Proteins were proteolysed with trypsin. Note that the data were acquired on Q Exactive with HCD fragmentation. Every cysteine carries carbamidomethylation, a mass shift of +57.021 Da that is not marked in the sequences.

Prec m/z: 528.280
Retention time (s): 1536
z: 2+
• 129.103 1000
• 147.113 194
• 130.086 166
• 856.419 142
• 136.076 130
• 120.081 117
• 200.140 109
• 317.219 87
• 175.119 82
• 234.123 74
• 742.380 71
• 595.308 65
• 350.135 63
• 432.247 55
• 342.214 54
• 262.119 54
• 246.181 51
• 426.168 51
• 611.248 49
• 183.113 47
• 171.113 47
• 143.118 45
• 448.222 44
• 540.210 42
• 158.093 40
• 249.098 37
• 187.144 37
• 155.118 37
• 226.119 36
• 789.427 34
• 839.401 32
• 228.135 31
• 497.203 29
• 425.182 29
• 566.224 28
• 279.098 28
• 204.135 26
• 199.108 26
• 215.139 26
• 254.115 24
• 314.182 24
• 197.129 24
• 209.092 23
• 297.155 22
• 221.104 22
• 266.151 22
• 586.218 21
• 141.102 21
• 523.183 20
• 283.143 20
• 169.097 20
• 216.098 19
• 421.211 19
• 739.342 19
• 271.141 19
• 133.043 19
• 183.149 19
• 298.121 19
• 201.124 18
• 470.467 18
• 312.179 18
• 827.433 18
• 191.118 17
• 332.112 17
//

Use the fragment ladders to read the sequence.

At charge 2+, a precursor m/z of 528.280 gives a neutral mass of 1054.545 Da.

y series, read from the C-terminus, beginning at water plus a proton (19.018):
y1 147.113: +128.095 = K
y2 246.181: +99.068 = V
y3 317.219: +71.038 = A
y4 432.247: +115.028 = D
y5 595.308: +163.061 = Y
y6 742.380: +147.072 = F
y7 856.419: +114.039 = N
Subtract the last y ion from the whole peptide (MH+): 199.13 = a gap consistent with A + K

b series, read from the N-terminus, beginning at a proton (1.007):
b2 200.140: +199.133 = a gap consistent with A + K
b3 314.182: +114.042 = N
b(n) 739.342: +425.160 = an open gap
Difference between MH+ less water and the last b ion: 298.20 = an open gap

These steps get as far as [199.133]NFYDAVK, leaving the gaps open.

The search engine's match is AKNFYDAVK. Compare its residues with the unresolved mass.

The gap of 199.133 is AK, calculated 199.132.
Calculated mass 1054.545 Da; observed 1054.545 Da.

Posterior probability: 99%
Assigned peaks:
120.081	imm F
129.103	y1-H2O+
130.086	y1-NH3+
136.076	imm Y
147.113	y1+
183.113	b2-NH3+
200.140	b2+
246.181	y2+
297.155	b3-NH3+
314.182	b3+
317.219	y3+
350.135	int(YDA)
425.182	int(NFY)
426.168	int(FYD)
432.247	y4+
497.203	int(FYDA)
540.210	int(NFYD)
595.308	y5+
739.342	b6+
742.380	y6+
839.401	y7-NH3+
856.419	y7+